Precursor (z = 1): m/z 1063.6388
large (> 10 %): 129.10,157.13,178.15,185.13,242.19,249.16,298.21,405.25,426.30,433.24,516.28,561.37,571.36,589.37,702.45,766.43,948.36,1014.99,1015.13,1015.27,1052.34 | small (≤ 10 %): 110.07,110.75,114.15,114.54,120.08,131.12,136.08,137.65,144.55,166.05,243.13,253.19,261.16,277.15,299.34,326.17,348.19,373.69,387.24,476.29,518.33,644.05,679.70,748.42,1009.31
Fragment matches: 136.08 immonium Y | 157.13 a2 | 185.13 b2 | 298.21 b3 | 405.25 int. LKY | 426.30 b4 | 518.33 int. ILKY | 561.37 a5 | 571.36 b5-H2O | 589.37 b5 | 702.45 b6 | 748.42 y6-H2O | 766.43 y6
Call: AILKYIETL
Match confidence: 50%
Could also be: ALLKYIETL 50%
These differ only by I and L, which have the same mass.
Observed mass: 1062.632 Da

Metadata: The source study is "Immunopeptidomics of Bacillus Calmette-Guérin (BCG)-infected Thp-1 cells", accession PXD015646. The study looks for mycobacterial peptides presented by HLA molecules on THP-1 macrophages infected with BCG, to find new tuberculosis vaccine antigens. HLA class I (W6/32) peptides were eluted from infected cells under several conditions (live or heat-killed BCG, with or without IFN-gamma plus anti-IL10, harvested at 1 or 7 days). Each sample was split into two HPLC fraction pools. No protease was used to prepare these peptides. Acquisition instrument: Orbitrap Fusion Lumos.